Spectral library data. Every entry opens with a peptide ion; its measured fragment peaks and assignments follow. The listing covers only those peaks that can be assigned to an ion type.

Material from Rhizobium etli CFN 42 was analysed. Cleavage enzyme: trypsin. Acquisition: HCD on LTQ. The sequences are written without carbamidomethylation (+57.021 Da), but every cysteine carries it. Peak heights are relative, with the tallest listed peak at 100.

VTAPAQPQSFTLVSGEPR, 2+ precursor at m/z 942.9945
1) 175.1195,10 "y1"
2) 183.1133,6 "b2-H2O"
3) 254.1502,6 "b3-H2O"
4) 272.1725,13 "y2"
5) 297.1565,37 "int PAQ"
6) 368.1931,8 "int APAQ"
7) 545.2690,8 "y5"
8) 550.2996,6 "b6-H2O"
9) 568.3105,4 "b6"
10) 644.3385,6 "y6"
11) 659.3436,5 "y12++"
12) 714.3705,6 "y13-H2O++"
13) 798.9062,3 "y15-NH3++"
14) 807.4210,7 "y15++"
15) 807.9218,8 "y15++ iso1"
16) 842.9333,4 "y16++"
17) 858.4689,9 "y8"
18) 1005.5402,6 "y9"
19) 1092.5720,10 "y10"
20) 1299.6738,4 "y12-H2O"
21) 1317.6829,100 "y12"
22) 1445.7413,5 "y13"
23) 1516.7837,4 "y14"
Conf.: 0.99

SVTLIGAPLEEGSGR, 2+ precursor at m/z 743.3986
1) 159.1132,5 "a2"
2) 175.1195,6 "y1"
3) 187.1082,7 "b2"
4) 187.1445,5 "int TL-CO"
5) 197.1289,2 "int TL-H2O"
6) 215.1395,7 "int TL"
7) 270.1454,20 "b3-H2O"
8) 288.1559,19 "b3"
9) 328.2239,2 "int TLI"
10) 355.2354,3 "int LIGA"
11) 373.2469,3 "a4"
12) 376.1932,4 "y4"
13) 383.2295,26 "b4-H2O"
14) 401.2401,11 "b4"
15) 422.7124,3 "y8++"
16) 496.3144,3 "b5-H2O"
17) 505.2376,3 "y5"
18) 514.3252,2 "b5"
19) 553.3360,3 "b6-H2O"
20) 634.2811,2 "y6"
21) 844.4171,55 "y8"
22) 915.4546,15 "y9"
23) 972.4757,100 "y10"
24) 1085.5602,33 "y11"
25) 1198.6415,6 "y12"
26) 1299.6903,4 "y13"
Conf.: 0.99